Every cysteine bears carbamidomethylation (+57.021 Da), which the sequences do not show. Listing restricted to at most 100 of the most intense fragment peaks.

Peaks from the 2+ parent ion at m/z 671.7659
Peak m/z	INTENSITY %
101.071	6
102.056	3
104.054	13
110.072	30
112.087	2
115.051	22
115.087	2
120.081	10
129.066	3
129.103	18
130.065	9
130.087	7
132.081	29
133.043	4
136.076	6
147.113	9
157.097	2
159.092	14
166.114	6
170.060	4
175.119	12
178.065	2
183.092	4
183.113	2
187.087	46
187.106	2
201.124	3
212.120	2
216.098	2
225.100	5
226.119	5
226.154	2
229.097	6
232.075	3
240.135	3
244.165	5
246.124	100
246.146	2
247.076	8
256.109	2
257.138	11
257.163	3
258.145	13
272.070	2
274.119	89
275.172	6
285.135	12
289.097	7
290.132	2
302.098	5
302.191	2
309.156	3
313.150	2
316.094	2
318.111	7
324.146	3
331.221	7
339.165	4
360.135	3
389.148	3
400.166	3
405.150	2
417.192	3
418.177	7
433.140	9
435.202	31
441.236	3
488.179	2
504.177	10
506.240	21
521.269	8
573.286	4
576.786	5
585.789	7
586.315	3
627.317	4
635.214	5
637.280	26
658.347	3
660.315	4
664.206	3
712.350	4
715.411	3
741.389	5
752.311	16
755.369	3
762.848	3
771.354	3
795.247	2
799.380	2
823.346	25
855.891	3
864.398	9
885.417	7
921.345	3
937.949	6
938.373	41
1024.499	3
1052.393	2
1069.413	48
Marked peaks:
147.113: y1 +K
275.172: y2 +Q
435.202: y3 +C
506.240: y4 +A
637.280: y5 +M
752.311: y6 +D
823.346: y7 +A
938.373: y8 +D
1069.413: y9 +M
274.119: b2 +SW
129.103: y1-H2O
130.087: y1-NH3
257.163: y2-H2O
258.145: y2-NH3
417.192: y3-H2O
418.177: y3-NH3
921.345: y8-NH3
1052.393: y9-NH3
256.109: b2-H2O
246.124: a2
232.075: AC internal
247.076: MD internal
289.097: CQ internal
302.098: DAD internal
318.111: MDA internal
360.135: ACQ internal
389.148: ADMA internal
433.140: MDAD internal
101.071: immonium Q
104.054: immonium M
133.043: immonium C(cam)
159.092: immonium W
Possible sequences: {"SWMDADMACQK": "almost certain, 99%"}
Mods: only the fixed ones; Theoretical neutral mass: 1341.5152 Da; Precursor mass error: +1.5 ppm; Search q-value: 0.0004

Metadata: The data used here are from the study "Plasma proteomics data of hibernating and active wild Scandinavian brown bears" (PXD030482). The biological material was derived from Ursus arctos arctos. Sample conditions: material: blood plasma (EDTA); extract: 50K MWCO filter permeate. Digest: trypsin. Measured on Q Exactive HF (HCD).